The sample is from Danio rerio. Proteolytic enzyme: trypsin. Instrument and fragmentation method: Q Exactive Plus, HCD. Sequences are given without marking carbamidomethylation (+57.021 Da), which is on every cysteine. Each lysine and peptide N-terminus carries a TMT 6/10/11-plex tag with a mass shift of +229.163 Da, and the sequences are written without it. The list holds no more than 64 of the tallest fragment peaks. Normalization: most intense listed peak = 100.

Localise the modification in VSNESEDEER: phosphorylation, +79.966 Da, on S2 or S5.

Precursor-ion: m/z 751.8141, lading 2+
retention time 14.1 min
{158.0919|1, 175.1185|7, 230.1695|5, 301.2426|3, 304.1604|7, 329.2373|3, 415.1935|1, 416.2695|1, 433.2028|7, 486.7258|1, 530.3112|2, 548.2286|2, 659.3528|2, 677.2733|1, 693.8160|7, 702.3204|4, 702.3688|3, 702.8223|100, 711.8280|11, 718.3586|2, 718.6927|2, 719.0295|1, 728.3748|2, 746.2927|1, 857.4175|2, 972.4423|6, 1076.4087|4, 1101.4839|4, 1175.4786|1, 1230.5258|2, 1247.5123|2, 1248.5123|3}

Result: site S5, VSNES[Phospho]EDEER. Localization to S5 is in line with b2 at 416.2695, b3 at 530.3112 and b4 at 659.3528; localization to S2 is not.

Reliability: near certain, 99%
Fragment ions:
* 158.0919 = y1-NH3
* 175.1185 = y1
* 230.1695 = tag ion
* 301.2426 = a1
* 304.1604 = y2
* 329.2373 = b1
* 415.1935 = y3-H2O
* 416.2695 = b2
* 433.2028 = y3
* 530.3112 = b3
* 548.2286 = y4
* 659.3528 = b4
* 677.2733 = y5
* 702.8223 = p-H3PO4(2+)
* 728.3748 = b5-H3PO4
* 746.2927 = y6-H3PO4
* 857.4175 = b6-H3PO4
* 972.4423 = b7-H3PO4
* 1076.4087 = y9-H3PO4
* 1101.4839 = b8-H3PO4
* 1230.5258 = b9-H3PO4